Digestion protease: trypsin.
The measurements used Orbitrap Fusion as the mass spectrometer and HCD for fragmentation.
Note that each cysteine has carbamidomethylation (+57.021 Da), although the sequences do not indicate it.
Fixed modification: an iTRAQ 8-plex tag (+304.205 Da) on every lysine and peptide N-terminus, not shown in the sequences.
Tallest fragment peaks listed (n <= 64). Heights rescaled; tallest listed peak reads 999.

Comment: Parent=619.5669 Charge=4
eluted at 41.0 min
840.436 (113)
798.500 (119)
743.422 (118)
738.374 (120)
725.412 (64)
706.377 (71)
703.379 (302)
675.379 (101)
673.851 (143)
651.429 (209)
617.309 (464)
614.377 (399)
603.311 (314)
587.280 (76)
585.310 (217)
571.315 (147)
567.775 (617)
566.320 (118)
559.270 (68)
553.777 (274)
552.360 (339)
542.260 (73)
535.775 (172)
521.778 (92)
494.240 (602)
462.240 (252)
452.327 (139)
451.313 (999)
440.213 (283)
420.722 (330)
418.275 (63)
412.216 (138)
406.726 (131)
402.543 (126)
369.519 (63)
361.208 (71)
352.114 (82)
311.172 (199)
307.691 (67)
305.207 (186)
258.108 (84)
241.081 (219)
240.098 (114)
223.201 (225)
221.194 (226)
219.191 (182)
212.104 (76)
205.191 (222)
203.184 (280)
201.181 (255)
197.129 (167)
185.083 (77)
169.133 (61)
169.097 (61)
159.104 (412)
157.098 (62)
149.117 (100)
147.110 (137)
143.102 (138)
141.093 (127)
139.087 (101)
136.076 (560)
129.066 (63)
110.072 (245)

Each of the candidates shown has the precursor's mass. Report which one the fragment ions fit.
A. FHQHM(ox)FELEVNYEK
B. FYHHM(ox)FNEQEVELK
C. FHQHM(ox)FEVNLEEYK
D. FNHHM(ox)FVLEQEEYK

The answer is FNHHM(ox)FVLEQEEYK, option D. Count the b and y ions that match: 2 for A, 1 for B, 4 for C and 13 for D.

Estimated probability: 0.99
Explained peaks: 110.07 imm(H), 136.08 imm(Y), 240.10 internal EQ-H2O, 258.11 internal EQ, 307.69 y2²⁺, 420.72 b4²⁺, 451.31 y1, 494.24 b5²⁺, 566.32 b2, 567.78 b6²⁺, 614.38 y2, 617.31 b7²⁺, 673.85 b8²⁺, 675.38 a3, 703.38 b3, 725.41 y3-H2O, 738.37 b9²⁺, 743.42 y3, 840.44 b4